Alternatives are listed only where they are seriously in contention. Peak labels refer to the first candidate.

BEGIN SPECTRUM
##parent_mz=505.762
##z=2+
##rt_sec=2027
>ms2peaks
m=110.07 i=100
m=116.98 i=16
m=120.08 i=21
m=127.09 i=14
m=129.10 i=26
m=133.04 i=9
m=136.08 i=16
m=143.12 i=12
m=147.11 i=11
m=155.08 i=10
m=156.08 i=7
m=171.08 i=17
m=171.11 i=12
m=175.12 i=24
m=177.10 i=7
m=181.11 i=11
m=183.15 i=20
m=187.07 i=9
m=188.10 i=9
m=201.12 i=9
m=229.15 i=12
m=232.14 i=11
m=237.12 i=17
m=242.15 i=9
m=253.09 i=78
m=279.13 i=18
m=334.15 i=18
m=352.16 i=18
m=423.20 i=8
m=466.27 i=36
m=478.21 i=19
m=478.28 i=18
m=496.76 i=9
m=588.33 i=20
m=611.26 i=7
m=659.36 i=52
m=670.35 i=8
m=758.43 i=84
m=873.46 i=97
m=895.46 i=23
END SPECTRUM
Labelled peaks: {"175.12": "y1 +R", "232.14": "y2 +G", "588.33": "y5 +GWL", "659.36": "y6 +A", "758.43": "y7 +V", "873.46": "y8 +D", "253.09": "b2 +HD", "352.16": "b3 +V", "423.20": "b4 +A", "334.15": "b3-18", "496.76": "precursor-18(2+)", "143.12": "internal VA-28", "171.11": "internal VA", "110.07": "imm(H)"}
Candidate: HDVAGWLGR, probability 99%
Modifications: none | Monoisotopic mass: 1009.5094 Da | Explained intensity: 59% | Bond coverage: 6 of 8 | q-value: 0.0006 | From protein: ATP-dependent 6-phosphofructokinase, liver type (PFKL, P17858) | Residues: 453-461 | Observed mass: 1009.509 Da | Specificity: one end was not made by the enzyme | Stretches of unproven order: G5-L7

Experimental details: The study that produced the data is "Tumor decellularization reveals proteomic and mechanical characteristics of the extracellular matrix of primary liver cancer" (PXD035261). The sample was taken from Homo sapiens. The proteins were cleaved with trypsin. Fragmentation: HCD; instrument: Orbitrap Fusion Lumos.